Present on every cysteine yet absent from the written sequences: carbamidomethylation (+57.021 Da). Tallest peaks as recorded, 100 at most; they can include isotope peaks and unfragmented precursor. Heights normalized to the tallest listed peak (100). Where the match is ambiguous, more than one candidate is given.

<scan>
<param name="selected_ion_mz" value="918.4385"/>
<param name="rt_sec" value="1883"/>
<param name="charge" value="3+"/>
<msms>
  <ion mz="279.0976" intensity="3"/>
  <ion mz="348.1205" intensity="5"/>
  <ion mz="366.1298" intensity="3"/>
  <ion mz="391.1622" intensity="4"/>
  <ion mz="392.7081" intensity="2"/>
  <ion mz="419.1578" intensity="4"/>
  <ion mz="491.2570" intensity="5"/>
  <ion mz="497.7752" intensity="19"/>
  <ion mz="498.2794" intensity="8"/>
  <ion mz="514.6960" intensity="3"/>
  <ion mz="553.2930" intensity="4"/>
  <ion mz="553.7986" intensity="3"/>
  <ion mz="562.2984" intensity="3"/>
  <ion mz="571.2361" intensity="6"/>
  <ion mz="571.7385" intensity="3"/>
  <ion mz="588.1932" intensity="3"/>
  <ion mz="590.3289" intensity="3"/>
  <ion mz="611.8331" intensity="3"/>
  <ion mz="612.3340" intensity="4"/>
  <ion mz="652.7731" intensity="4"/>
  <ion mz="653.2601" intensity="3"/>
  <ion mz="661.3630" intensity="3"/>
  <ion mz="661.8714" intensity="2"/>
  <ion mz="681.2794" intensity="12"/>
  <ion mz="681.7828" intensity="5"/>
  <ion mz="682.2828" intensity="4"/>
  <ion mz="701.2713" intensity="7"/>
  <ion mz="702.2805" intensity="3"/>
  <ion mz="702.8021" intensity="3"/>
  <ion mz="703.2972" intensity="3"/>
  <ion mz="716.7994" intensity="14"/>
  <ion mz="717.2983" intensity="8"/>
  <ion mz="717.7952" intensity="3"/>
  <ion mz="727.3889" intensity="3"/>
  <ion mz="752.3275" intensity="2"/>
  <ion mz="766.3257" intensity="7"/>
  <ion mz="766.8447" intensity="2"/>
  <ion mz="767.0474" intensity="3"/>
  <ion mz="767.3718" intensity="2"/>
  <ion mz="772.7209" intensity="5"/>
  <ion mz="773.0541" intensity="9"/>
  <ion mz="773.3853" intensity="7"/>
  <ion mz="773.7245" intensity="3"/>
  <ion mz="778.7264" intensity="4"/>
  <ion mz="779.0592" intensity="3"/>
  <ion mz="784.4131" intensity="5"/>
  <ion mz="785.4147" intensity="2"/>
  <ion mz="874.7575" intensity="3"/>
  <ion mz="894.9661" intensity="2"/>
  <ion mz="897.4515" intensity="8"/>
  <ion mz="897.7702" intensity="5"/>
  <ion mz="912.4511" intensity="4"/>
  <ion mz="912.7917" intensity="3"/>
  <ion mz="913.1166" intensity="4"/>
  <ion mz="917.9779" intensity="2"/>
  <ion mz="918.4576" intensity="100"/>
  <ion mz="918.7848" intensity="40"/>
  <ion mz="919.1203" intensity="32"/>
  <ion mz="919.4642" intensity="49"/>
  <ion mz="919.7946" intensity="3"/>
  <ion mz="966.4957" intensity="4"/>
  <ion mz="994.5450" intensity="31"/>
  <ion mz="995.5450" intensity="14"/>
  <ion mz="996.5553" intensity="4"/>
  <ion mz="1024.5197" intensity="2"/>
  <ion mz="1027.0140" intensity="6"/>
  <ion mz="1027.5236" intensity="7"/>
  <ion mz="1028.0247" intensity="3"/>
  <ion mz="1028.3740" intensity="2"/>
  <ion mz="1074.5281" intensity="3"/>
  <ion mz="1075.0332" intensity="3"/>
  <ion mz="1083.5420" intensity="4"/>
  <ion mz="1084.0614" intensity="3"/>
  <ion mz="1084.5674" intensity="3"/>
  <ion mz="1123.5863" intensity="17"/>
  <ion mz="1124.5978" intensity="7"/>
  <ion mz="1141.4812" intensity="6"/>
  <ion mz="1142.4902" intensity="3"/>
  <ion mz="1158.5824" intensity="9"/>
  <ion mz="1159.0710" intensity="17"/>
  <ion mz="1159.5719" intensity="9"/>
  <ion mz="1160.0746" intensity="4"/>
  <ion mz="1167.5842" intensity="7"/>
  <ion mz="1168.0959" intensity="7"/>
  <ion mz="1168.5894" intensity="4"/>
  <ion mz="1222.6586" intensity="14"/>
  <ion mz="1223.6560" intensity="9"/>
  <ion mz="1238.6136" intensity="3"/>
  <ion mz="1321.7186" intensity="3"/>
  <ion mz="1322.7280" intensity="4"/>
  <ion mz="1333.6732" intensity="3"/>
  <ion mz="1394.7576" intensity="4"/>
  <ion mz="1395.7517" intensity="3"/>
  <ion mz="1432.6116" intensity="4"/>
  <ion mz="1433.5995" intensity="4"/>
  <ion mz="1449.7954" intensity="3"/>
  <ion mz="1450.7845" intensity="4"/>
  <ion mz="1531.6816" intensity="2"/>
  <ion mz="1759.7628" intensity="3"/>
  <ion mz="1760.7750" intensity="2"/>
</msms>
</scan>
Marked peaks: 491.2570 y5+; 590.3289 y6+; 727.3889 y7+; 784.4131 y8+; 392.7081 y8++; 994.5450 y10+; 497.7752 y10++; 1123.5863 y11+; 562.2984 y11++; 1222.6586 y12+; 611.8331 y12++; 1321.7186 y13+; 661.3630 y13++; 1449.7954 y15+; 1027.0140 y20++; 1083.5420 y21++; 874.7575 y25+++; 588.1932 b5+; 701.2713 b6+; 1028.3740 b9+; 514.6960 b9++; 1141.4812 b10+; 571.2361 b10++; 652.7731 b11++; 681.2794 b12++; 1432.6116 b13+; 716.7994 b13++; 1531.6816 b14+; 766.3257 b14++; 1759.7628 b16+; 767.3718 y8-NH3+; 553.2930 y11-H2O++; 912.4511 prec-H2O+++; 498.2794 y10++ iso1; 553.7986 y11-H2O++ iso1; 571.7385 b10++ iso1; 681.7828 b12++ iso1; 682.2828 b12++ iso2; 702.2805 b6+ iso1; 717.2983 b13++ iso1; 717.7952 b13++ iso2; 785.4147 y8+ iso1; 912.7917 prec-H2O+++ iso1; 995.5450 y10+ iso1; 996.5553 y10+ iso2; 1027.5236 y20++ iso1; 1028.0247 y20++ iso2; 1124.5978 y11+ iso1; 1142.4902 b10+ iso1; 1223.6560 y12+ iso1; 1322.7280 y13+ iso1; 1760.7750 b16+ iso1
Candidate peptides:
* MM(+15.99)GHDLPDDLYGAVVEPLGHVSAASR [0.55]
* M(+15.99)MGHDLPDDLYGAVVEPLGHVSAASR [0.45]
Same sequence; the site is what is uncertain.
From protein: histidine kinase (HNV28_06340, A0A7Y4IF64) | Position in protein: 182-207 | Observed mass: 2752.294 Da

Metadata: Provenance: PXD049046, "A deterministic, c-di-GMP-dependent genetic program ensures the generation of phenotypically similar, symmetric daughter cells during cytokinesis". The sample originates from Myxococcus xanthus. Conditions of this sample: material: cells; treatment: biotin 100 µM and cephalexin 35 µg/ml; time: 4 h; medium: 1% CTT liquid medium; extract: streptavidin enrichment of biotinylated proteins, on-bead tryptic digest. Proteolysis: trypsin. Note that the data were acquired on Orbitrap Exploris 480 with HCD fragmentation.